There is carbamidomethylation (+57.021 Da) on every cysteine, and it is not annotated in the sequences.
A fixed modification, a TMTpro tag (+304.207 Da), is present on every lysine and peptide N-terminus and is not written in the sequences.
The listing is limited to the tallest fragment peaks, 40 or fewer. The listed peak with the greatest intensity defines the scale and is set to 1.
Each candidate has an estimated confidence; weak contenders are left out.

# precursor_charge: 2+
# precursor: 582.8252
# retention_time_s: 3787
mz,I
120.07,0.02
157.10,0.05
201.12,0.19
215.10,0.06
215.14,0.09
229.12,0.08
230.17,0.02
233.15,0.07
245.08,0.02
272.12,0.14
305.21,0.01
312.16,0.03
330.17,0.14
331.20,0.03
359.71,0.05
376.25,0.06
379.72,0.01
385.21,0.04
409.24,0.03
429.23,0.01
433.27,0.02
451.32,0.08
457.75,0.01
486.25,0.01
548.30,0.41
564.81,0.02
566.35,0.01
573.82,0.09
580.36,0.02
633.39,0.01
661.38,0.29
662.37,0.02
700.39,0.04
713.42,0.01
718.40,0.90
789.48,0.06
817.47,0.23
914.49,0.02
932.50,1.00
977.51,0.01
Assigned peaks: 932.50 b7; 718.40 b5; 548.30 b3; 661.38 b4; 817.47 b6; 201.12 internal DL-CO; 330.17 y3-H2O; 272.12 internal GVD; 573.82 precursor-H2O++; 215.14 y2-H2O; 229.12 internal DL; 233.15 y2; 789.48 a6; 376.25 b1; 215.10 internal VD; 157.10 internal GV; 700.39 b5-H2O; 385.21 internal DLGV; 120.07 y1; 433.27 b2; 914.49 b7-H2O; 486.25 y5-H2O; 305.21 cleaved tag; 633.39 a4; 429.23 y4-H2O
Leading candidate: AGDLGVDLT
Match probability: 99%
Lower-ranked matches: -
PTMs: only the fixed ones
Mass error: -0.0 ppm
Share of listed intensity explained: 92%
Bonds covered: 8 of 8
Source protein: Electron transfer flavoprotein subunit beta (Etfb, Q9DCW4)
Location: 211-219
Species: Mus musculus

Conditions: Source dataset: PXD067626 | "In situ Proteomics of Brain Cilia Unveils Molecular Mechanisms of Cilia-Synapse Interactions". Sample species: Mus musculus. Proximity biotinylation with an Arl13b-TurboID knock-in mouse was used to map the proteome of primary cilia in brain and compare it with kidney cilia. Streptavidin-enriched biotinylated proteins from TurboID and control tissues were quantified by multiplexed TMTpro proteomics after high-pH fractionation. Recorded for this sample: extract: streptavidin-enriched biotinylated proteins; fraction: fraction 1. Proteins were digested with trypsin. Spectra were acquired by HCD fragmentation.